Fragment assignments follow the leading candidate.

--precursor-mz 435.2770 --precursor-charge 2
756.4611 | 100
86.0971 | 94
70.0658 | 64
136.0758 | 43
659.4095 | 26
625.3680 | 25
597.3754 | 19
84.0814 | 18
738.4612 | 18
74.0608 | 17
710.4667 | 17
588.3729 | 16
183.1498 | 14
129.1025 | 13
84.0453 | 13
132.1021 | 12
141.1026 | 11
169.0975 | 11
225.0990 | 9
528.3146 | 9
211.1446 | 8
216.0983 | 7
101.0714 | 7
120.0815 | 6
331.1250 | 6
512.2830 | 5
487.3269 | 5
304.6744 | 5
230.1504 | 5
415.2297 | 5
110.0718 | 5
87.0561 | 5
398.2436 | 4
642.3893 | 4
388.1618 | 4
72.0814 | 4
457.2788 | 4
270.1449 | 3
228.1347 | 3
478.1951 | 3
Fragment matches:
mz,ion
132.1021,y1
487.3269,y4
588.3729,y5
659.4095,y6
756.4611,y7
211.1446,b2
625.3680,b6
642.3893,y6-NH3
304.6744,b6-NH3(2+)
183.1498,a2
597.3754,a6
141.1026,internal-PA-CO
169.0975,internal-PA
228.1347,internal-NL
230.1504,internal-TK
270.1449,internal-PAT
398.2436,internal-PATK
415.2297,internal-ATKN
457.2788,internal-TKNL
512.2830,internal-PATKN
70.0658,imm P
74.0608,imm T
84.0814,imm K-NH3
86.0971,imm L/I
87.0561,imm N
Putative peptide: LPATKNLL, 99%
Molecular formula: C40H72N10O11
Matched intensity: 75%
Cleavages seen: 6 of 7
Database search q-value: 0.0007
Source protein: AP-1 complex subunit gamma-1 (AP1G1, O43747)
Observed mass: 868.539 Da

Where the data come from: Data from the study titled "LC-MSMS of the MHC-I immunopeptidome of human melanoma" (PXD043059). organism=Homo sapiens. Enzyme: none (no digestion step). The instrument in this experiment was orbitrap.